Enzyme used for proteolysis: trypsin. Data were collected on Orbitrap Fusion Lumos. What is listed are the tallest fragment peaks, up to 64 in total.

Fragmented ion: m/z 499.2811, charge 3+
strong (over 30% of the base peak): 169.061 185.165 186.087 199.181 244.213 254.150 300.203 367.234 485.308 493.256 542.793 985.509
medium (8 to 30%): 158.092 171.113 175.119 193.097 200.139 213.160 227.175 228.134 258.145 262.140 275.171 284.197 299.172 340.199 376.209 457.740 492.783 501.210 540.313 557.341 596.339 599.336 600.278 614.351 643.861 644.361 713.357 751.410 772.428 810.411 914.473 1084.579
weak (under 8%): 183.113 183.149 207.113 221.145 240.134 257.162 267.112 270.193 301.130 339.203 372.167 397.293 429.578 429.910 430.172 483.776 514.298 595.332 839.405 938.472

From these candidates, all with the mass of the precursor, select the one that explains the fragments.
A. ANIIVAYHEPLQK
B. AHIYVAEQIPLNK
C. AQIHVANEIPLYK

Choose A, ANIIVAYHEPLQK. Matching b and y ions: 14 for A, 1 for B and 0 for C.

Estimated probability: 0.99
Interpreted peaks:
mz,ion
275.171,y2
485.308,y4
614.351,y5
751.410,y6
376.209,y6²⁺
914.473,y7
457.740,y7²⁺
985.509,y8
493.256,y8²⁺
1084.579,y9
542.793,y9²⁺
599.336,y10²⁺
186.087,b2
299.172,b3
257.162,y2-H2O
258.145,y2-NH3
596.339,y5-H2O
169.061,b2-NH3
158.092,a2
171.113,int. VA
185.165,int. IV-CO
199.181,int. II-CO
200.139,int. NI-CO
213.160,int. IV
227.175,int. II
228.134,int. NI
284.197,int. IVA
301.130,int. YH
339.203,int. PLQ
372.167,int. AYH
430.172,int. YHE
501.210,int. AYHE